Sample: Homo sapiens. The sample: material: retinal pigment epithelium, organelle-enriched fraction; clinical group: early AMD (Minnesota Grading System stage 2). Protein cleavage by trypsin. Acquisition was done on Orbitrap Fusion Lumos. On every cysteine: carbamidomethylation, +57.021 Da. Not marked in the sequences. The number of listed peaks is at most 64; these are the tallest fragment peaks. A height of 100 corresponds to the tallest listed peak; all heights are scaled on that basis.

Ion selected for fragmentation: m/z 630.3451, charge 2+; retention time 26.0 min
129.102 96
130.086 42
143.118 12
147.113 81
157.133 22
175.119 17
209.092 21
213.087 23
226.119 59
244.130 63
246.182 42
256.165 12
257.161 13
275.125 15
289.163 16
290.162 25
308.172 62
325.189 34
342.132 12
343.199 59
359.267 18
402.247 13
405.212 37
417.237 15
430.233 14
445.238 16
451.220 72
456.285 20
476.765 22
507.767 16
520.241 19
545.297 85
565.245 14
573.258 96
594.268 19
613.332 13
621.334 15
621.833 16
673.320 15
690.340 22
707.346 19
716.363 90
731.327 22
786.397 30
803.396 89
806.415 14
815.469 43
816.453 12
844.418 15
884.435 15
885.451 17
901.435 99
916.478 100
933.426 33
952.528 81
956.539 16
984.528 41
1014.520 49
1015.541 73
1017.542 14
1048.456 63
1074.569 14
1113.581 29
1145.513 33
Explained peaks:
m/z 147.113: y1
m/z 246.182: y2
m/z 359.267: y3
m/z 815.469: y7
m/z 952.528: y8
m/z 476.765: y8++
m/z 545.297: y9++
m/z 308.172: b3
m/z 445.238: b4
m/z 673.320: b6
m/z 786.397: b7
m/z 901.435: b8
m/z 451.220: b8++
m/z 1014.520: b9
m/z 507.767: b9++
m/z 1113.581: b10
m/z 129.102: y1-H2O
m/z 130.086: y1-NH3
m/z 456.285: y4-H2O
m/z 290.162: b3-H2O
m/z 143.118: a2
m/z 417.237: a4
m/z 621.334: prec-H2O++
m/z 621.833: prec-NH3++
Leading candidate: AVHHNNLDIVK
ID confidence: 99%
Lower-ranked matches: none
Elemental formula: C55H90N18O16; Intensity explained: 44%; Cleavages seen: 8 of 10; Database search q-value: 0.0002; Source protein: Ankyrin-1 (ANK1, P16157); Observed mass: 1258.676 Da; Specificity: one end was not made by the enzyme; Residues whose order the peaks leave open: A1-V2